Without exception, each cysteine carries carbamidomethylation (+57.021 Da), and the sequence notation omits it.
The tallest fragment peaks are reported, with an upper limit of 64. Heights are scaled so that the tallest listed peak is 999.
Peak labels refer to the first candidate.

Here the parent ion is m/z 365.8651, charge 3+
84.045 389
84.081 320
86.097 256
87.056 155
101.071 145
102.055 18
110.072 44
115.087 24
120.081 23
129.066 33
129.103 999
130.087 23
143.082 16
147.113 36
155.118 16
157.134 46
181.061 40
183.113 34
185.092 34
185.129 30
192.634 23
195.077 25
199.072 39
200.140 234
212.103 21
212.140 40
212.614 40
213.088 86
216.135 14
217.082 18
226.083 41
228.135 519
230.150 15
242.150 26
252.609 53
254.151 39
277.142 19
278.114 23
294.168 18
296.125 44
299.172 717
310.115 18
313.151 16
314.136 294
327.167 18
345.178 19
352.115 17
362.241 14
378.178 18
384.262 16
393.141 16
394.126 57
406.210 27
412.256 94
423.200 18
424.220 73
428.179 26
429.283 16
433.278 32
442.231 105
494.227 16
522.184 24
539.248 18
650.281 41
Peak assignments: 147.11 = y1 +K, 228.14 = b2 +(+42.01)-KG, 299.17 = b3 +A, 412.26 = b4 +L, 129.10 = y1-18, 130.09 = y1-17, 200.14 = a2, 384.26 = a4, 242.15 = int. GAL, 84.08 = immonium K-17, 86.10 = immonium L/I
Top hit: (+42.01)-KGALT(+79.97)DIKK, probability 0.85
Modified residues: acetylation on the N-terminus and phosphorylation on T5
Formula: C45H83N12O17P
Calculated mass: 1094.5737 Da
Error: -0.2 ppm
Order taken from the database: K1-G2, T5-K8

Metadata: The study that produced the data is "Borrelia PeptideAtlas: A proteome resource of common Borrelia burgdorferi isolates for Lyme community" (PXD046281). In terms of species, the sample is from Borreliella burgdorferi. Sample details: run type: fraction series; strain: B31-5A4; extract: total proteome, high pH reversed-phase fractionation; fraction: fraction 13.